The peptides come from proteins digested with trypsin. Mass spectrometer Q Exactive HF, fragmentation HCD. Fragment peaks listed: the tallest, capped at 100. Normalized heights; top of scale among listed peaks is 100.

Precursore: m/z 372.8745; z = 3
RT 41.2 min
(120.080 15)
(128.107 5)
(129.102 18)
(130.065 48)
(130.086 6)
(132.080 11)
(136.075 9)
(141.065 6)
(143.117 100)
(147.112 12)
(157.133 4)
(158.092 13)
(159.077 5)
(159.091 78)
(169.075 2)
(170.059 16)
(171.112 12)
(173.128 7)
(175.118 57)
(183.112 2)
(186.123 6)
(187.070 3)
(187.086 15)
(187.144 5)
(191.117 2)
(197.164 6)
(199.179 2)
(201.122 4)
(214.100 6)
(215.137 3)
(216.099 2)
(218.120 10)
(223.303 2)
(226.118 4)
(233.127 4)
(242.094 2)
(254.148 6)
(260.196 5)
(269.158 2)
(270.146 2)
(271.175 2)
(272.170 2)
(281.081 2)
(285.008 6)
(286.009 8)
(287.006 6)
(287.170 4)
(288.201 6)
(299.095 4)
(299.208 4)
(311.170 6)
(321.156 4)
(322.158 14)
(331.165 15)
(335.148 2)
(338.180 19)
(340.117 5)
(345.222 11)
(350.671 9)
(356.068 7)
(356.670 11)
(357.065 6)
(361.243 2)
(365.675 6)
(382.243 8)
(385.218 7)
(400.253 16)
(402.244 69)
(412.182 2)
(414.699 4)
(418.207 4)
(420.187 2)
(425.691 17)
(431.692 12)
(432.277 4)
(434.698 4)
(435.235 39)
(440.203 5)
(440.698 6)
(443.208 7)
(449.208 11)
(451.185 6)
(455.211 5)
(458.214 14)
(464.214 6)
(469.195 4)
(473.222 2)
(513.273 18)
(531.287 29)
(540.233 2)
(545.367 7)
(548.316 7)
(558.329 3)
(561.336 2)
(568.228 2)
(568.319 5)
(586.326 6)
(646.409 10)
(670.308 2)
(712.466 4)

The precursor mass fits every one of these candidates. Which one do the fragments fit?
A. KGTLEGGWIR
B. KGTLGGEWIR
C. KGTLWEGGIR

Result: C, KGTLWEGGIR.

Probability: 99%
Fragment annotation:
mz,ion
158.09,y1-NH3
159.09,imm W
175.12,y1
186.12,b2
269.16,b3-H2O
270.15,b3-NH3
271.18,y2-NH3
287.17,b3
288.20,y2
311.17,y8^3
345.22,y3
350.67,y6-NH3^2
382.24,b4-H2O
385.22,y4-NH3
400.25,b4
402.24,y4
513.27,y5-H2O
531.29,y5
568.32,b5-H2O
586.33,b5